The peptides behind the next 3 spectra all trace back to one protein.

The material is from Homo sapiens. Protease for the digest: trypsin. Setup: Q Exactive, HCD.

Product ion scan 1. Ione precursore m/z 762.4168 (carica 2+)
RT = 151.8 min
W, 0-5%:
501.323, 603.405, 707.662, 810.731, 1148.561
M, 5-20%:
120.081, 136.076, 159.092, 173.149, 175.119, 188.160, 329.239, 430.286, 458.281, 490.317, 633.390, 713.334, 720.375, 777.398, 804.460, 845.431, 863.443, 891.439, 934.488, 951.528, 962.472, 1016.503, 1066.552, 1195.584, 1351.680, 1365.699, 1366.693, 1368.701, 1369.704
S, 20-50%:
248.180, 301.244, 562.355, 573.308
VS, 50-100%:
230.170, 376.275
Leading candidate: (+229.16)-VEDFGNAWK(+229.16)
Certainty: 99%
Identified fragments: 376.28 y1+, 562.36 y2+, 633.39 y3+, 804.46 y5+, 951.53 y6+, 1066.55 y7+, 1195.58 y8+, 329.24 b1+, 458.28 b2+, 573.31 b3+, 720.38 b4+, 777.40 b5+, 891.44 b6+, 962.47 b7+, 1148.56 b8+, 934.49 y6-NH3+, 301.24 a1+, 430.29 a2+, 863.44 a6+, 120.08 imm. F, 159.09 imm. W, 230.17 cleaved tag

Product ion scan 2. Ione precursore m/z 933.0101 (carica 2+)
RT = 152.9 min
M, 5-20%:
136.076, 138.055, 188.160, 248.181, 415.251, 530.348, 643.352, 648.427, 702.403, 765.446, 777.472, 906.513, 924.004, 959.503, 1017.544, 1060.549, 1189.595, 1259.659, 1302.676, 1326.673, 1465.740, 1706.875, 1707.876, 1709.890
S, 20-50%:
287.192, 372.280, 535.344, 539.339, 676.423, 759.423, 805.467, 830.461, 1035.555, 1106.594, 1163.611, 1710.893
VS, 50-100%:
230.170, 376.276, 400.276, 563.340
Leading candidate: (+229.16)-GLYLETEAGYYK(+229.16)
Certainty: 99%
Identified fragments: 376.28 y1+, 539.34 y2+, 702.40 y3+, 759.42 y4+, 830.46 y5+, 959.50 y6+, 1060.55 y7+, 1189.60 y8+, 1302.68 y9+, 1465.74 y10+, 287.19 b1+, 400.28 b2+, 563.34 b3+, 676.42 b4+, 805.47 b5+, 906.51 b6+, 1035.56 b7+, 1106.59 b8+, 1163.61 b9+, 1326.67 b10+, 1017.54 b7-H2O+, 372.28 a2+, 535.34 a3+, 648.43 a4+, 777.47 a5+, 924.00 precursor-H2O++, 136.08 imm. Y, 230.17 cleaved tag

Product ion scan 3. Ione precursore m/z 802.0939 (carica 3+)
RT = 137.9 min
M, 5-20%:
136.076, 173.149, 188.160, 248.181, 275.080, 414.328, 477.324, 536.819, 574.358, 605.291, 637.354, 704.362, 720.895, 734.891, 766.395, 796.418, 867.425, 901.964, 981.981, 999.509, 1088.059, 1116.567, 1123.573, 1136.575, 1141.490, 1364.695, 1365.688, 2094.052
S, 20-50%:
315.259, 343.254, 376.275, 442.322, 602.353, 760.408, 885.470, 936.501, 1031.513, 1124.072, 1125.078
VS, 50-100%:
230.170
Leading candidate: (+229.16)-LVC(+57.02)PADNLRAEGLEC(+57.02)TK(+229.16)
Certainty: 99%
Identified fragments: 376.28 y1+, 477.32 y2+, 637.35 y3+, 766.40 y4+, 936.50 y6+, 1136.58 y8+, 760.41 y11++, 901.96 y14++, 981.98 y15++, 1031.51 y16++, 343.25 b1+, 442.32 b2+, 602.35 b3+, 885.47 b6+, 999.51 b7+, 734.89 b11++, 315.26 a1+, 414.33 a2+, 574.36 a3+, 796.42 precursor-NH3+++, 230.17 cleaved tag

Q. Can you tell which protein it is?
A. von Willebrand factor (VWF, P04275).